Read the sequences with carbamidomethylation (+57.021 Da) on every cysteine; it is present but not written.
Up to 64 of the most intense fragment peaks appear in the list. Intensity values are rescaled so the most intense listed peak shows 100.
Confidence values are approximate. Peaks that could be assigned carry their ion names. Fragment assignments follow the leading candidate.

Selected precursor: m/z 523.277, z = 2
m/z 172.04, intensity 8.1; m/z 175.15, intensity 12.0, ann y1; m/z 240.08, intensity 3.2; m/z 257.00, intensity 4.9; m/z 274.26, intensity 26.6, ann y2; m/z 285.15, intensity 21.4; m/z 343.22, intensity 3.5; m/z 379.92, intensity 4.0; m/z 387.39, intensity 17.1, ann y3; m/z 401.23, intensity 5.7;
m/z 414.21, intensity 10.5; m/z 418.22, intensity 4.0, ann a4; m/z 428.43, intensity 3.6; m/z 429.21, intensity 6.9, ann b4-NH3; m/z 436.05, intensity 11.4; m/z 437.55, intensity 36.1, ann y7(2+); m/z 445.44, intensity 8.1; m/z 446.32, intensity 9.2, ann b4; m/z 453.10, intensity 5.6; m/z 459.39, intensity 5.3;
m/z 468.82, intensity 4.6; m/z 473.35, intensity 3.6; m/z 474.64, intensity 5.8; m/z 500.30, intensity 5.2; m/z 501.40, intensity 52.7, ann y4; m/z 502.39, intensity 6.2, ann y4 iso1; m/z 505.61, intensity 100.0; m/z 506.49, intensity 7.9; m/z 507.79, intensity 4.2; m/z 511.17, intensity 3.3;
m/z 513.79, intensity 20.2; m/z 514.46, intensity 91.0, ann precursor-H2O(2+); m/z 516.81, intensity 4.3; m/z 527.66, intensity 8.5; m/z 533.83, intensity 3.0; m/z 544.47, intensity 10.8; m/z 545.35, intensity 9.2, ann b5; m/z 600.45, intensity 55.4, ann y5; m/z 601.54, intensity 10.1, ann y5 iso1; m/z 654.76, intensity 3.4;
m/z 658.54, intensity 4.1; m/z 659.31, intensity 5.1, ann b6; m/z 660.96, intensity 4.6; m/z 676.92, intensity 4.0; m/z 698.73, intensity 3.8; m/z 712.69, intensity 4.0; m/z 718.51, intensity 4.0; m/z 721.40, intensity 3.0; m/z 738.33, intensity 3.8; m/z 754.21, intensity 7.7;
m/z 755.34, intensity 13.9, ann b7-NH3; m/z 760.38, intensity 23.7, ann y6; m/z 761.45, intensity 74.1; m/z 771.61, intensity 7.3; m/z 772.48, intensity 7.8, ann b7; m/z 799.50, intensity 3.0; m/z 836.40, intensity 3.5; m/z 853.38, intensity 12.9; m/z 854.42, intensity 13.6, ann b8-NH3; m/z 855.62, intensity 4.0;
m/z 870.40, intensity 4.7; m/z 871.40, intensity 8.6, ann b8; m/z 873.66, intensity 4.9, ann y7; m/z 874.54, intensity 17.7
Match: GN(deam)LCVNLVR
P(correct): 45%
Runners-up: GNLCVN(deam)LVR [30%]; GNLCVN(deam)IVR [5%]
Observed mass: 1044.539 Da

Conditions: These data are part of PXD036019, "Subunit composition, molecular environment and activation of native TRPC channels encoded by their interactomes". The study covers Mus musculus and Rattus norvegicus. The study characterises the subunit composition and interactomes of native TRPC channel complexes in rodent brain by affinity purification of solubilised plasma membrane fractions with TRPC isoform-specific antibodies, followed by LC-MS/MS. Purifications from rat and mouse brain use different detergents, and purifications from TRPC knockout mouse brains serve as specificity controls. The sample: material: brain plasma membrane-enriched fraction; genotype: wild type; extract: solubilised in ComplexioLyte CL-47. Cleaved with trypsin. Fragment masses are of low resolution, good to about 0.5 m/z.